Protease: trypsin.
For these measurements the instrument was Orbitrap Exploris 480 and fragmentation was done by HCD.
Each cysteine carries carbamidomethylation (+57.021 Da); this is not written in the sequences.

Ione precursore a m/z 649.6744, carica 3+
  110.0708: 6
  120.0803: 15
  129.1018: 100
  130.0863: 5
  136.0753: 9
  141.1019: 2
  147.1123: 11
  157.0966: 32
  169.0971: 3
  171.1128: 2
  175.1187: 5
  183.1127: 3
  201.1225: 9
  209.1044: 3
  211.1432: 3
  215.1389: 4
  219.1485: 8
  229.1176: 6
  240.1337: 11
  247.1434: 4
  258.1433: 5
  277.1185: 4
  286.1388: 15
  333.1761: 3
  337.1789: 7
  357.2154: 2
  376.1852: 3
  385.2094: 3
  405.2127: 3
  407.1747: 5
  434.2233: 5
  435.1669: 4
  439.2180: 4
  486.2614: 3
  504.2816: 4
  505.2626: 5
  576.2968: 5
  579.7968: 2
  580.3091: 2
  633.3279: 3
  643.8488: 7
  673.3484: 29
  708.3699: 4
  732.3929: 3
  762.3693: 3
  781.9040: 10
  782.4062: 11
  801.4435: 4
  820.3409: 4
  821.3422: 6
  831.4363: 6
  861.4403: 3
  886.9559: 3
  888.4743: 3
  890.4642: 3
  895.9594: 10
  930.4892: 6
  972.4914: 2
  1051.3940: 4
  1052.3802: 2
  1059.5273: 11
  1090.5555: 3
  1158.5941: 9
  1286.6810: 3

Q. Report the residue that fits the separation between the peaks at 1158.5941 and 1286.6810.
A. Between the peaks lies a gap of 128.0869, matching lysine (K), for which the residue mass is 128.0950.

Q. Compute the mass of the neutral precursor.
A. (m/z − 1.00728) × 3 = 1946.001 Da.

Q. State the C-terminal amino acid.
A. K (lysine).

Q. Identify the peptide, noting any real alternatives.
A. GVEVFEKVEEKPAATGEK
Match confidence: 99%

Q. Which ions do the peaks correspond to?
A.
| m/z | ion |
|---|---|
| 147.1123 | y1 |
| 333.1761 | y3 |
| 434.2233 | y4 |
| 505.2626 | y5 |
| 576.2968 | y6 |
| 673.3484 | y7 |
| 337.1789 | y7++ |
| 801.4435 | y8 |
| 930.4892 | y9 |
| 1059.5273 | y10 |
| 1158.5941 | y11 |
| 579.7968 | y11++ |
| 1286.6810 | y12 |
| 643.8488 | y12++ |
| 708.3699 | y13++ |
| 781.9040 | y14++ |
| 831.4363 | y15++ |
| 895.9594 | y16++ |
| 157.0966 | b2 |
| 286.1388 | b3 |
| 385.2094 | b4 |
| 888.4743 | b8 |
| 130.0863 | y1-NH3 |
| 209.1044 | y4-NH3++ |
| 886.9559 | y16-H2O++ |
| 129.1018 | a2 |
| 258.1433 | a3 |
| 141.1019 | internal PA-CO |
| 169.0971 | internal PA |
| 201.1225 | internal VE-CO |
| 219.1485 | internal VF-CO |
| 229.1176 | internal VE |
| 240.1337 | internal PAA |
| 247.1434 | internal VF |
| 277.1185 | internal FE |
| 376.1852 | internal EVF |
| 405.2127 | internal FEK |
| 504.2816 | internal VFEK |
| 120.0803 | imm(F) |
| 782.4062 | y14++ isotope |